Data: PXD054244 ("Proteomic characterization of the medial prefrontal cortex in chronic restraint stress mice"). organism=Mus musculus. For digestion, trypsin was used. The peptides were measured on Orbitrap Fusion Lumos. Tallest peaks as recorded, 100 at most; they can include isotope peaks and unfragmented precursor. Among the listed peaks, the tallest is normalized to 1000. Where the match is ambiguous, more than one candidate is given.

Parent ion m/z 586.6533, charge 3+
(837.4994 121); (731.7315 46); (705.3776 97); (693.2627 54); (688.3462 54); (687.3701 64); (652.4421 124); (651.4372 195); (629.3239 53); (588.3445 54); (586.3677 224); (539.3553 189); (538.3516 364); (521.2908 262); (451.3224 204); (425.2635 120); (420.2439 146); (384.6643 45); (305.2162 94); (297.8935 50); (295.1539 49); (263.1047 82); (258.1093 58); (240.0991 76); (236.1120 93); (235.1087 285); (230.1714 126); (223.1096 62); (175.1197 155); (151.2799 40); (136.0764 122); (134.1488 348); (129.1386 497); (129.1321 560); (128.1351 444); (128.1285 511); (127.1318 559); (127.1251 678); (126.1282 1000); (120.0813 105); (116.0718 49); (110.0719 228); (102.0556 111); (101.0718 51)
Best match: (+304.21)-DTPSSEGELLIHR (confidence 99%)
Molecular formula: C69[13C]7H125N19[15N]2O26 | Precursor error: +5.7 ppm | Share of listed intensity explained: 78% | Backbone bonds with an ion: 8 of 12 | Source protein: Histone-lysine N-methyltransferase, H3 lysine-36 specific (Nsd1, O88491) | Residues: 1392-1404 | Species: Mus musculus | Stretches of unproven order: P3-S4, S5-E6, G7-E8, I11-H12
What each peak is: 175.1197 y1 +R | 425.2635 y3 +IH | 538.3516 y4 +L | 651.4372 y5 +L | 837.4994 y7 +GE | 420.2439 b1 +(+304.21)-D | 521.2908 b2 +T | 705.3776 b4 +PS | 295.1539 y2-NH3 | 687.3701 b4-H2O | 102.0556 immonium E | 110.0719 immonium H | 305.2162 intact tag | 126.1282 tag reporter | 127.1251 tag reporter | 127.1318 tag reporter | 128.1285 tag reporter | 128.1351 tag reporter | 129.1321 tag reporter | 129.1386 tag reporter | 134.1488 tag reporter | 539.3553 y4 isotope | 652.4421 y5 isotope